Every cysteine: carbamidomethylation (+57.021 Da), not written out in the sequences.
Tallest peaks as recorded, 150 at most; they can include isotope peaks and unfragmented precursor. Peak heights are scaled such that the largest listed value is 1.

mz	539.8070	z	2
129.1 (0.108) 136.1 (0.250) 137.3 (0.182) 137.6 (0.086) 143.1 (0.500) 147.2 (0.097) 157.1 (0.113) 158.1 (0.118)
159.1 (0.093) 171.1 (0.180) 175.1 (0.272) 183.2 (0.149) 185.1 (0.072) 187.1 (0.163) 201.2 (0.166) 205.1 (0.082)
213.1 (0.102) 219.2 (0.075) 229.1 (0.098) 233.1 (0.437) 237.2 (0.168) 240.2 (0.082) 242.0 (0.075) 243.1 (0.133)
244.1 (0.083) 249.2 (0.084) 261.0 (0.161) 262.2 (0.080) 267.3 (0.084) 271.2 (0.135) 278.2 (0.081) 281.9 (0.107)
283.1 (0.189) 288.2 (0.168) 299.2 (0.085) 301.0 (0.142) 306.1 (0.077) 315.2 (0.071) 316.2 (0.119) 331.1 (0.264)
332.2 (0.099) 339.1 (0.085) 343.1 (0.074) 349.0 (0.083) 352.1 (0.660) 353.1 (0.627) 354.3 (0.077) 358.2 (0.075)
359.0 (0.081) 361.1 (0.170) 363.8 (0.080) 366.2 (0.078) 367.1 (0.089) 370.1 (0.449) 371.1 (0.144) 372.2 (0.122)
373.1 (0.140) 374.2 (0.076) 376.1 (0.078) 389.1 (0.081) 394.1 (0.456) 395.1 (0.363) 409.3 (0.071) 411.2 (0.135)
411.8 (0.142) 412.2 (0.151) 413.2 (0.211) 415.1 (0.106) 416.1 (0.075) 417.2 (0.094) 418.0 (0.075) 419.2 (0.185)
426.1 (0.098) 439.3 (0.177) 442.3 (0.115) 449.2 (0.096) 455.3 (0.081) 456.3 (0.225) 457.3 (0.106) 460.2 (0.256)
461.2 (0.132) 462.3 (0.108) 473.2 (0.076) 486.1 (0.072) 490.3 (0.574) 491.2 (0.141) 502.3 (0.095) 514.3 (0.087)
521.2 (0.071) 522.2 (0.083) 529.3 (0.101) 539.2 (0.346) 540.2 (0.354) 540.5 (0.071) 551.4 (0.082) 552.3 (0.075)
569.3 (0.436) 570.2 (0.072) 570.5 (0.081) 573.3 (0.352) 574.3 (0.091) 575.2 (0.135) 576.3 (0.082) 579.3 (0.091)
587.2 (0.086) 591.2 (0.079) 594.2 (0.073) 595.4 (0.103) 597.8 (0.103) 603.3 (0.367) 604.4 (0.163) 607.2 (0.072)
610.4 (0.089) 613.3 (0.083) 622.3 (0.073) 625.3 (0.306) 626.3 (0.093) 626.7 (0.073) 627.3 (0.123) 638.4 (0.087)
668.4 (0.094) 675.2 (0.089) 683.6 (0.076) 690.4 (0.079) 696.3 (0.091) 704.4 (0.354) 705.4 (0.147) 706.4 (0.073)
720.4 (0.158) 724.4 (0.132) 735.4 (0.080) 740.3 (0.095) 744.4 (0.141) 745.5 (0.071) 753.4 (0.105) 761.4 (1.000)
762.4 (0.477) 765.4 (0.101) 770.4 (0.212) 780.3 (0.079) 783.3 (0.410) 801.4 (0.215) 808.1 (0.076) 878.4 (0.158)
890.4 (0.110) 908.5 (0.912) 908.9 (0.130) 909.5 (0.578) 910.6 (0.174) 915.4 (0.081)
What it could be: {"AVFGTIAMIR": "confident"}
Monoisotopic mass: 1077.6005 Da
Share of listed intensity explained: 24%
Bond coverage: 8 of 9
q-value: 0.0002
Interpreted peaks: 143.1 a2, 157.1 y1-H2O, 158.1 y1-NH3, 171.1 b2, 175.1 y1, 271.2 y2-NH3, 288.2 y2, 419.2 y3, 473.2 y4-NH3, 490.3 y4, 491.2 y4 M+1, 603.3 y5, 604.4 y5 M+1, 704.4 y6, 705.4 y6 M+1, 761.4 y7, 762.4 y7 M+1, 908.5 y8

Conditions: Sampled organism(s): Trichodesmium erythraeum IMS101. Trichodesmium erythraeum IMS101 was grown under replete, iron-limited, phosphorus-limited and Fe/P co-limited conditions. Cell lines had been selected under 380 or 750 ppm CO2 for about 7 years. The study compares label-free proteomes across nutrient and CO2 treatments with three biological replicates each. Sample conditions: strain: IMS101. Peptides were produced with trypsin as the protease. The instrument in this experiment was Orbitrap Fusion. The fragment scans are low resolution (about ±0.5 m/z).